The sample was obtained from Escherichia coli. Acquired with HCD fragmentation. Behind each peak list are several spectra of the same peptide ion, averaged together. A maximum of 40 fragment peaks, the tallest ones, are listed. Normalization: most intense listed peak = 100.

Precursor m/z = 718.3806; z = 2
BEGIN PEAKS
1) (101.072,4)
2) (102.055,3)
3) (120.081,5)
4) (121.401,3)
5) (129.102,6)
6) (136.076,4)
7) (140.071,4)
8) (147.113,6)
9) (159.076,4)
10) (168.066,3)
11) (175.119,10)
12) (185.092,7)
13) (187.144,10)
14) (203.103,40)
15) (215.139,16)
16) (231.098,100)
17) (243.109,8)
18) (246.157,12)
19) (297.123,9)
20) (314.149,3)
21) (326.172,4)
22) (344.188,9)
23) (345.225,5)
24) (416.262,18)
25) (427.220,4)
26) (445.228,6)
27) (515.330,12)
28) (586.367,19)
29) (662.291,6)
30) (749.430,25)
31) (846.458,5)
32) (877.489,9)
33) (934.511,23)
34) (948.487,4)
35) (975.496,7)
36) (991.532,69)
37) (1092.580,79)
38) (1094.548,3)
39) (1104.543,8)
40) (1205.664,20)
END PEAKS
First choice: TEITGGQYAVAVAR (99%)
Calculated mass: 1434.7467 Da; Explained intensity: 87%; Protein's organism: Escherichia coli; Order not fixed by the main ion series: T1-E2
Interpreted peaks: 231.10 b2, 1092.58 y11, 991.53 y10, 203.10 a2, 749.43 y7, 934.51 y9, 1205.66 y12, 586.37 y6, 416.26 y4, 215.14 internal-IT, 515.33 y5, 246.16 y2, 175.12 y1, 187.14 internal-IT-28, 877.49 y8, 344.19 internal-EIT, 243.11 internal-GGQ, 445.23 b4, 345.23 y3, 159.08 internal-TG, 101.07 imm. Q, 326.17 b3-18, 427.22 b4-18, 136.08 imm. Y, 102.06 imm. E